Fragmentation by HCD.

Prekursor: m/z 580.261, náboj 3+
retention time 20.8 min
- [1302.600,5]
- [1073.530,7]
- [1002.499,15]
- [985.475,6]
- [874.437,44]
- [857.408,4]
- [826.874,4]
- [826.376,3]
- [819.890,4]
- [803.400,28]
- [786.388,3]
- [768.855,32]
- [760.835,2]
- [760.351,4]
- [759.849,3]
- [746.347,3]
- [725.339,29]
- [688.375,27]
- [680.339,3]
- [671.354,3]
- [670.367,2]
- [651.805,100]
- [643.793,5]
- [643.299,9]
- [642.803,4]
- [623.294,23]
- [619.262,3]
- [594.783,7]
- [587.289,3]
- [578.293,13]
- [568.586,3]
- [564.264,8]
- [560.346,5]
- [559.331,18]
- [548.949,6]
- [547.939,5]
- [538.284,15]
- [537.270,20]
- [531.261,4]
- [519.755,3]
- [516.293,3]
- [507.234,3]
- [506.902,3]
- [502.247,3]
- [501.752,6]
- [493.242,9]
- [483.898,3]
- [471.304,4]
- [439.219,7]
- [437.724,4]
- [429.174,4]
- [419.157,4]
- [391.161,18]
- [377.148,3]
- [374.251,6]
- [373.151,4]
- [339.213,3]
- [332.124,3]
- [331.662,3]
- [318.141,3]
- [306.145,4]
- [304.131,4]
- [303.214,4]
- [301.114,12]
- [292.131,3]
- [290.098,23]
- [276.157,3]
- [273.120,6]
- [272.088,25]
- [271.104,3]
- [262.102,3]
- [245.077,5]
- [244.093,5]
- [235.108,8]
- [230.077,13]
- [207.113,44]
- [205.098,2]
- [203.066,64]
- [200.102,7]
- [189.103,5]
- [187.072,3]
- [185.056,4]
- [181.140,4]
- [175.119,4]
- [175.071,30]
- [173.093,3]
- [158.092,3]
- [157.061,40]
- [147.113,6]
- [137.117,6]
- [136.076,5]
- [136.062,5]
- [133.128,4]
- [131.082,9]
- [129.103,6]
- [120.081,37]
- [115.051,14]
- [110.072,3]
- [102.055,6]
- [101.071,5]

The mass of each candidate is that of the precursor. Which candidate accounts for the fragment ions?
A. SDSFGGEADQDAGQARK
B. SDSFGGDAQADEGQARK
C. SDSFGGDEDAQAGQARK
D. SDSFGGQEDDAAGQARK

SDSFGGDAQADEGQARK, choice B. The number of matched b and y ions is 13 for A, 21 for B, 15 for C and 13 for D.

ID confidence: 0.99
Fragment annotation: [(147.113, "y1+"), (303.214, "y2+"), (374.251, "y3+"), (559.331, "y5+"), (688.375, "y6+"), (803.400, "y7+"), (874.437, "y8+"), (437.724, "y8++"), (1002.499, "y9+"), (501.752, "y9++"), (1073.530, "y10+"), (537.270, "y10++"), (594.783, "y11++"), (623.294, "y12++"), (1302.600, "y13+"), (651.805, "y13++"), (725.339, "y14++"), (483.898, "y14+++"), (768.855, "y15++"), (826.376, "y16++"), (203.066, "b2+"), (290.098, "b3+"), (129.103, "y1-H2O+"), (670.367, "y6-H2O+"), (857.408, "y8-NH3+"), (985.475, "y9-NH3+"), (493.242, "y9-NH3++"), (642.803, "y13-H2O++"), (759.849, "y15-H2O++"), (185.056, "b2-H2O+"), (272.088, "b3-H2O+"), (419.157, "b4-H2O+"), (175.071, "a2+"), (262.102, "a3+"), (115.051, "GG internal"), (187.072, "DA internal"), (200.102, "AQ internal"), (205.098, "FG internal"), (207.113, "SF-CO internal"), (230.077, "GGD internal"), (235.108, "SF internal"), (244.093, "GDA internal"), (245.077, "DE internal"), (292.131, "SFG internal"), (301.114, "GGDA internal"), (377.148, "FGGD internal"), (101.071, "imm(Q)"), (102.055, "imm(E)"), (120.081, "imm(F)"), (760.351, "y15-H2O++ isotope"), (826.874, "y16++ isotope")]